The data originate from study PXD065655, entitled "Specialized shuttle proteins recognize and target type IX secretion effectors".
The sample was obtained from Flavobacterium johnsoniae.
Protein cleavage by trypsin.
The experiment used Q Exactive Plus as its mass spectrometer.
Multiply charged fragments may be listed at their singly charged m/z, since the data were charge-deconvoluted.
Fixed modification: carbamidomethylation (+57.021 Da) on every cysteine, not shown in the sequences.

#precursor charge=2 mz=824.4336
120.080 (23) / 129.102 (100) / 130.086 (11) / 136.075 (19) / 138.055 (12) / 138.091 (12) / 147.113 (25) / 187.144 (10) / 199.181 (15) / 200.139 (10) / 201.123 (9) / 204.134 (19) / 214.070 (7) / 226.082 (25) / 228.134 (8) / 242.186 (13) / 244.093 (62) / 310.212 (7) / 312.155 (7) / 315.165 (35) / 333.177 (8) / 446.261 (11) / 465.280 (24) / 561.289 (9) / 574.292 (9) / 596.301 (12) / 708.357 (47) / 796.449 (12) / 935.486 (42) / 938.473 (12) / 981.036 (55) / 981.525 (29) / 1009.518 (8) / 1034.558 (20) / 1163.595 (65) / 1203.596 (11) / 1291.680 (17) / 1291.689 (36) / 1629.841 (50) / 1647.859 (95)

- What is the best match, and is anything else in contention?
  ENIKEVNIFDIT[Formyl]GK
ID confidence: 0.90

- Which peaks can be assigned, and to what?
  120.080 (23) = imm(F) / 129.102 (100) = y1-H2O / 130.086 (11) = y1-NH3 / 136.075 (19) = ? / 138.055 (12) = ? / 138.091 (12) = ? / 147.113 (25) = y1 / 187.144 (10) = ? / 199.181 (15) = ? / 200.139 (10) = internal NI-CO / 201.123 (9) = ? / 204.134 (19) = y2 / 214.070 (7) = ? / 226.082 (25) = b2-H2O / 228.134 (8) = internal NI / 242.186 (13) = internal IK / 244.093 (62) = b2 / 310.212 (7) = ? / 312.155 (7) = ? / 315.165 (35) = y3-H2O / 333.177 (8) = y3 / 446.261 (11) = y4 / 465.280 (24) = ? / 561.289 (9) = y5 / 574.292 (9) = ? / 596.301 (12) = b5-H2O / 708.357 (47) = y6 / 796.449 (12) = ? / 935.486 (42) = y8 / 938.473 (12) = ? / 981.036 (55) = ? / 981.525 (29) = ? / 1009.518 (8) = ? / 1034.558 (20) = y9 / 1163.595 (65) = y10 / 1203.596 (11) = ? / 1291.680 (17) = ? / 1291.689 (36) = y11 / 1629.841 (50) = ? / 1647.859 (95) = precursor

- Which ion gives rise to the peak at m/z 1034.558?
  m/z 1034.558 corresponds to y9, i.e. the last 9 residues (VNIFDITGK), charge 1+.

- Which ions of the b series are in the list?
  b2.

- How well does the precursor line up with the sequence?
  Using the theoretical m/z of 824.4331, one obtains an error of +0.7 ppm.